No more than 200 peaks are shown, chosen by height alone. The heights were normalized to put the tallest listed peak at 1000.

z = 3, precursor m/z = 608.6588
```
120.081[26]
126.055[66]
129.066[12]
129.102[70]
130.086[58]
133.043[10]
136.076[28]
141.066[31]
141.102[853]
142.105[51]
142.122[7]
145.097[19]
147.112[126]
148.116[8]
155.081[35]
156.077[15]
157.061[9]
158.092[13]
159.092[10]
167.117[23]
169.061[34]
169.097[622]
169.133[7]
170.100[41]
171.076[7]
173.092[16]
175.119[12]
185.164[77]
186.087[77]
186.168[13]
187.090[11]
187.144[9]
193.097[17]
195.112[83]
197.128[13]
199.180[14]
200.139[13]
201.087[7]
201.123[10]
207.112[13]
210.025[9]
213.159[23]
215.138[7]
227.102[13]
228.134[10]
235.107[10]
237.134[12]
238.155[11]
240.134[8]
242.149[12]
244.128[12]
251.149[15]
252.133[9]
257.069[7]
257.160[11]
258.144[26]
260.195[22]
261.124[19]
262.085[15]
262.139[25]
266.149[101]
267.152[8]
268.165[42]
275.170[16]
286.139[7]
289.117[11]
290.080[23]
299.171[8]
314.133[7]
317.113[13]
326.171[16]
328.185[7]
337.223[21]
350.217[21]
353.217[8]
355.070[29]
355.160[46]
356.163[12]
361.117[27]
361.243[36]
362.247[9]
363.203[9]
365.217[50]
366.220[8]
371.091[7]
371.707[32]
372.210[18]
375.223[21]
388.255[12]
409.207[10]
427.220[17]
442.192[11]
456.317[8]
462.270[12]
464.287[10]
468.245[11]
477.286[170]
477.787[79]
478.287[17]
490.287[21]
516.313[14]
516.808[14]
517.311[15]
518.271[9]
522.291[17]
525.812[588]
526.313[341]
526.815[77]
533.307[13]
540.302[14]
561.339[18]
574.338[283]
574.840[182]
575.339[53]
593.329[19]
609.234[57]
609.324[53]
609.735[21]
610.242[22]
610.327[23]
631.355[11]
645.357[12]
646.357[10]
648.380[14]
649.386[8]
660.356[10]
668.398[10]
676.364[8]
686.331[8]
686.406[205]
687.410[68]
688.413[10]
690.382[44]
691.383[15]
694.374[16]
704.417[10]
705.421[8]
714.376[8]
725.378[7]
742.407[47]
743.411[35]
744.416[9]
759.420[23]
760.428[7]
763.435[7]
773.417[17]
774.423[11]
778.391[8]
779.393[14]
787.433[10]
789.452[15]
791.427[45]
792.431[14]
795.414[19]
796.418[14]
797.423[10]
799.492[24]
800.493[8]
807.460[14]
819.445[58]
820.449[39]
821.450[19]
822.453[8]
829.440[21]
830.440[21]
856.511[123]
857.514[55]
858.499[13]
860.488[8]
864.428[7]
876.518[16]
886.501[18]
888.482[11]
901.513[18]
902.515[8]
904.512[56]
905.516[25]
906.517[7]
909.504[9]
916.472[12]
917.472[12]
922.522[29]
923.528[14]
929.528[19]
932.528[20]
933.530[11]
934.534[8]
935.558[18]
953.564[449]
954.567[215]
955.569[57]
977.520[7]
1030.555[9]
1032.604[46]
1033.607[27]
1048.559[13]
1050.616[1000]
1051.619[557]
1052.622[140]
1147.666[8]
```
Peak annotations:
147.112 → y1
275.170 → y2
388.255 → y3
516.313 → y4
645.357 → y5
742.407 → y6
371.707 → y6++
829.440 → y7
916.472 → y8
186.087 → b2
299.171 → b3
648.380 → b6
795.414 → b7
129.102 → y1-H2O
130.086 → y1-NH3
257.160 → y2-H2O
258.144 → y2-NH3
725.378 → y6-NH3
169.061 → b2-NH3
518.271 → b5-NH3
631.355 → b6-NH3
778.391 → b7-NH3
977.520 → b9-H2O
158.092 → a2
148.116 → y1 13C
187.090 → b2 13C
372.210 → y6++ 13C
646.357 → y5 13C
649.386 → b6 13C
743.411 → y6 13C
744.416 → y6 13C2
796.418 → b7 13C
797.423 → b7 13C2
830.440 → y7 13C
917.472 → y8 13C
Proposed peptide: ANIVHLM(+15.99)LSSPEQIQK (0.90)
Mods: oxidation on M7
Elemental formula: C79H134N22O25S
Explained intensity: 8%
Bonds covered: 12 of 15
Taxon: Homo sapiens

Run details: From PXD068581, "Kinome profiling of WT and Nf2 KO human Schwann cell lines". The sample was prepared from Homo sapiens. Recorded for this sample: strain: hTERT ipn02.3 2lambda Schwann cell line; material: cultured Schwann cells; genotype: NF2 knockout; clone: NF2 knockout clone 3; medium: DMEM with 10% fetal bovine serum; extract: multiplexed kinase inhibitor bead (MIB) enrichment. Peptides were produced with trypsin as the protease. The peptide ions were fragmented by HCD; the mass spectrometer was Q Exactive HF.